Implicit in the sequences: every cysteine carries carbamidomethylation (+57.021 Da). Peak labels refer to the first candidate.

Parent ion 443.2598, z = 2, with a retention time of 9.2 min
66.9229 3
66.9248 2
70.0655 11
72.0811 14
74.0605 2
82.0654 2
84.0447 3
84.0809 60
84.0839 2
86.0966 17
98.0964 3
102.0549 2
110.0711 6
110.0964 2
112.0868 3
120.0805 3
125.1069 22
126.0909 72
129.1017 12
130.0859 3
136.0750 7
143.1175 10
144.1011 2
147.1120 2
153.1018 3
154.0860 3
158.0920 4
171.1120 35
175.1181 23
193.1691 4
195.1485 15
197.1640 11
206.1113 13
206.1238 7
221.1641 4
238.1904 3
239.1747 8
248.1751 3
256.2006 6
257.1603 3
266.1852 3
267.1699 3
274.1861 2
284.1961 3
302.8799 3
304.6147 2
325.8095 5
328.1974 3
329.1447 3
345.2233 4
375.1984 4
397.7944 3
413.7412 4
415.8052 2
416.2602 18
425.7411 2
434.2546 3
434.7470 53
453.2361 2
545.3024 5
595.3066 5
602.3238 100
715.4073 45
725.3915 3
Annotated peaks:
y1: 175.1181
y2: 274.1861
y3: 345.2233
y4: 416.2602
y5: 545.3024
y6: 602.3238
y7: 715.4073
b1: 171.1120
b2: 284.1961
y1-NH3: 158.0920
y2-NH3: 257.1603
y3-NH3: 328.1974
b2-H2O: 266.1852
b2-NH3: 267.1699
b4-NH3: 453.2361
b6-NH3: 595.3066
a1: 143.1175
a2: 256.2006
precursor-H2O++: 434.2546
precursor-NH3++: 434.7470
int GEAA: 329.1447
immonium V: 72.0811
immonium E-H2O: 84.0447
immonium K-NH3: 84.0809
immonium L/I: 86.0966
immonium E: 102.0549
immonium R-NH3: 112.0868
Proposed sequence: (+42.01)-KLGEAAVR [90%]
Mods: acetylation on the N-terminus
Formula: C38H68N12O12
Monoisotopic mass: 884.5080 Da
Precursor error: -3.3 ppm
Matched intensity: 63%
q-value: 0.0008
Protein: Methylcrotonoyl-CoA carboxylase subunit alpha, mitochondrial (Mccc1, Q99MR8)
Protein positions: 297-304
Observed mass: 884.505 Da

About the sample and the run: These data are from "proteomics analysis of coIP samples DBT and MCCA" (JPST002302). The sample under study is from Mus musculus. Sample conditions: genotype: wild type; treatment: anti-MCCA antibody pull-down. Proteins were digested with trypsin. Fragmentation was carried out by HCD, with Q Exactive as the instrument.